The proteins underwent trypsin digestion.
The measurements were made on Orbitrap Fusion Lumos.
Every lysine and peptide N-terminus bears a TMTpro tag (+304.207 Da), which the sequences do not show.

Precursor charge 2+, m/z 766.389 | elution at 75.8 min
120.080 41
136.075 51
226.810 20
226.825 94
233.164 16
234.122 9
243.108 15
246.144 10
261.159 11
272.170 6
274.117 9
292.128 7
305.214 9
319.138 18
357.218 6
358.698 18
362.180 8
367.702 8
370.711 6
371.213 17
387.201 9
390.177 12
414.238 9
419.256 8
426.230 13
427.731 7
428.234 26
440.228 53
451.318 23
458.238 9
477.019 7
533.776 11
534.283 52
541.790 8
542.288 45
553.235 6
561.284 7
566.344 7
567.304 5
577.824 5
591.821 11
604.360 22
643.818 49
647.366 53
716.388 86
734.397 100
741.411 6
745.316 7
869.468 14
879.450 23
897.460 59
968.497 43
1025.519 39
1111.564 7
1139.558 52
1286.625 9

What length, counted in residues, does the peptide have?
Peptide length = 11 residues.

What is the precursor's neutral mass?
Subtract 1.00728 from the m/z and multiply the result by 2: 1530.763 Da.

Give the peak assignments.
* 246.144 = y2 +LN
* 419.256 = b1 +N
* 534.283 = b2 +D
* 647.366 = b3 +L
* 734.397 = b4 +S
* 897.460 = b5 +Y
* 968.497 = b6 +A
* 1025.519 = b7 +G
* 1139.558 = b8 +N
* 1286.625 = b9 +F
* 716.388 = b4-H2O
* 879.450 = b5-H2O
* 869.468 = a5
* 1111.564 = a8
* 233.164 = internal FL-CO
* 243.108 = internal AGN
* 261.159 = internal FL
* 292.128 = internal YAG
* 319.138 = internal GNF
* 390.177 = internal AGNF
* 120.080 = Imm-F
* 136.075 = Imm-Y
* 305.214 = cleaved tag

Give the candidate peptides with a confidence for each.
NDLSYAGNFLN (99%)

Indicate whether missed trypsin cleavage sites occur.
It has none.

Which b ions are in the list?
b1, b2, b3, b4, b5, b6, b7, b8 and b9.

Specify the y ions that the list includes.
y2.

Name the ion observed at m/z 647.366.
m/z 647.366 is identified as b3, representing the first 3 residues (NDL), charge 1+.